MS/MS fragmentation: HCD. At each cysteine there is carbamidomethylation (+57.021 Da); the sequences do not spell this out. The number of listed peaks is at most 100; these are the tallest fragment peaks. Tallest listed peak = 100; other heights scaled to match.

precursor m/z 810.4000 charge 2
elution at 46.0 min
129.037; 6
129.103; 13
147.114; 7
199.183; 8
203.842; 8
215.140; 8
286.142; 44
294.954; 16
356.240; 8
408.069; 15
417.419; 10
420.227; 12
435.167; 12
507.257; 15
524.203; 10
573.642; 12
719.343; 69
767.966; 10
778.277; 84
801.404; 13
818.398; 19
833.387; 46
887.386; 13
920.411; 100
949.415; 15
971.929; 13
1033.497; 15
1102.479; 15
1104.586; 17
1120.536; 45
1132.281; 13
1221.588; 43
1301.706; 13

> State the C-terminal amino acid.
Arginine, R.

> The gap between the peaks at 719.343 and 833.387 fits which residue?
gap=114.044; residue=asparagine (N); residue mass=114.043

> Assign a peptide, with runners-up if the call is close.
1) GDLLTSLSNPDSSTGR	strong, 90%

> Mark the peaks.
920.411 y9, 719.343 y7, 833.387 y8, 1120.536 y11, 286.142 b3, 1221.588 y12, 507.257 y5, 1033.497 y10, 801.404 p-H2O^2, 420.227 y4, 215.140 int LT

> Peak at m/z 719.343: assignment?
That peak, m/z 719.343, is y7: the last 7 residues (PDSSTGR), charge 1+.

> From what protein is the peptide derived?
Leucine-rich repeat-containing protein 36 (LRRC36, Q1X8D7), residues 377 to 392.

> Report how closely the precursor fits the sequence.
m/z calculated: 810.3972. Resulting error: +3.5 ppm.